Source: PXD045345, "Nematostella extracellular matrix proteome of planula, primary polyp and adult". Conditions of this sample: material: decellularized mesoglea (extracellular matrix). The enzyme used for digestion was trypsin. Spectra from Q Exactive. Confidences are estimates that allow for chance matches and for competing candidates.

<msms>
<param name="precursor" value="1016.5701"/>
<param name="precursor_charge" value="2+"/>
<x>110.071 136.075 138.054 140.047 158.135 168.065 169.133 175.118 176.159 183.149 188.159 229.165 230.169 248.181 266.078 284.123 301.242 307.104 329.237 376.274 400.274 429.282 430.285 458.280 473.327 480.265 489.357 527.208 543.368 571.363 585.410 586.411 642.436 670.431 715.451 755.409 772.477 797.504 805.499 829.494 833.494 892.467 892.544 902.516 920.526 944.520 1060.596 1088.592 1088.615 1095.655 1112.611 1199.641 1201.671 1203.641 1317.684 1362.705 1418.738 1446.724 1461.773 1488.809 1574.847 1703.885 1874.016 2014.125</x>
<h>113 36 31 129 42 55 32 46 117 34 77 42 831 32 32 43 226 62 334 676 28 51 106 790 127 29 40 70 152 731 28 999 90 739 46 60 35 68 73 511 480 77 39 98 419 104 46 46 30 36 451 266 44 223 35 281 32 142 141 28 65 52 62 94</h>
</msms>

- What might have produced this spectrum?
  (+229.16)-VEIVYSPADGGEPIK(+229.16)
Confidence: 0.99

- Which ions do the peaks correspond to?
  376.27 (y1), 489.36 (y2), 586.41 (y3), 715.45 (y4), 772.48 (y5), 829.49 (y6), 944.52 (y7), 1112.61 (y9), 1199.64 (y10), 1362.71 (y11), 1461.77 (y12), 1574.85 (y13), 1703.89 (y14), 329.24 (b1), 458.28 (b2), 571.36 (b3), 670.43 (b4), 833.49 (b5), 920.53 (b6), 1088.62 (b8), 1203.64 (b9), 1317.68 (b11), 1446.72 (b12), 902.52 (b6-H2O), 301.24 (a1), 430.29 (a2), 543.37 (a3), 642.44 (a4), 805.50 (a5), 1418.74 (a12), 284.12 (int PAD), 527.21 (int PADGGE), 136.08 (Y immonium), 230.17 (whole tag)

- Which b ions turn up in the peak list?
  b1, b2, b3, b4, b5, b6, b8, b9, b11 and b12.

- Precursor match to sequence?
  The calculated m/z equals 1016.5720; accordingly, the error equals -1.8 ppm.

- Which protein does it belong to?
  Isocitrate dehydrogenase [NADP] (NEMVEDRAFT_v1g185113, A7S378), residues 151 to 165.